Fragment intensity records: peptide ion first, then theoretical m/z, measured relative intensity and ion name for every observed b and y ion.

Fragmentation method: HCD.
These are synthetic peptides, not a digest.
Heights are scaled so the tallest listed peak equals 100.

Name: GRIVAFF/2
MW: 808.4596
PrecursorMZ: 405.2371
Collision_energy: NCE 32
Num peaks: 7
166.086 87 y1
214.130 11 b2
313.155 10 y2
327.214 8 b3
426.282 21 b4
497.319 100 b5
644.388 42 b6

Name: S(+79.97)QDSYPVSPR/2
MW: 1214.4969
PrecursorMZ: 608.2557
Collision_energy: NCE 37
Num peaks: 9
175.119 5 y1
272.172 9 y2
278.166 7 y5++
359.204 12 y3
458.272 5 y4
555.325 100 y5
718.388 18 y6
805.420 42 y7
920.447 22 y8

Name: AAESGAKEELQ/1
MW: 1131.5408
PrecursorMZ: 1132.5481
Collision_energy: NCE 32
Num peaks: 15
143.081 7 b2
147.076 6 y1
272.124 9 b3
359.156 4 b4
416.178 25 b5
487.215 49 b6
615.310 21 b7
646.341 48 y5
717.378 12 y6
744.352 91 b8
774.399 17 y7
861.431 25 y8
873.395 100 b9
986.479 65 b10
990.474 10 y9

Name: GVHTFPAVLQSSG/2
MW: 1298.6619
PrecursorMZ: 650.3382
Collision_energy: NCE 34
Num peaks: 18
163.071 28 y2
250.103 15 y3
294.156 18 b3
320.166 2 b6++
355.685 6 b7++
378.162 9 y4
395.204 24 b4
405.219 16 b8++
461.761 8 b9++
491.246 4 y5
542.272 45 b5
569.306 3 b11++
639.325 3 b6
710.362 45 b7
809.430 100 b8
922.515 34 b9
1050.573 12 b10
1137.605 2 b11

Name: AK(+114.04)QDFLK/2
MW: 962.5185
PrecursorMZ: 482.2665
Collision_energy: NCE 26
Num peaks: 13
147.113 43 y1
260.197 16 y2
279.138 1 b4++
314.182 24 b2
407.265 22 y3
442.241 9 b3
446.748 40 y6++
522.292 20 y4
557.268 12 b4
650.351 100 y5
704.336 12 b5
817.420 18 b6
892.489 5 y6

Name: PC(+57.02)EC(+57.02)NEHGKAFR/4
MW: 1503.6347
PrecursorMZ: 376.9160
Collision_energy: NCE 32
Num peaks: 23
175.119 44 y1
197.116 1 y3++
239.138 5 y6+++
258.091 46 b2
261.163 1 y4++
289.674 13 y5++
322.187 62 y2
358.204 58 y6++
387.133 37 b3
393.224 82 y3
422.725 10 y7++
469.868 3 y11+++
479.746 15 y8++
492.669 1 b8++
521.319 21 y4
547.164 13 b4
559.762 19 y9++
578.341 100 y5
624.283 6 y10++
661.207 2 b5
715.400 18 y6
844.442 5 y7
958.485 2 y8

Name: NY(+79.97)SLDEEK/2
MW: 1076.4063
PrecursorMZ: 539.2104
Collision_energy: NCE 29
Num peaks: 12
147.113 12 y1
276.155 24 y2
358.080 49 b2
405.198 15 y3
445.112 11 b3
520.225 34 y4
558.196 2 b4
633.309 25 y5
673.223 5 b5
720.341 100 y6
802.266 2 b6
963.371 44 y7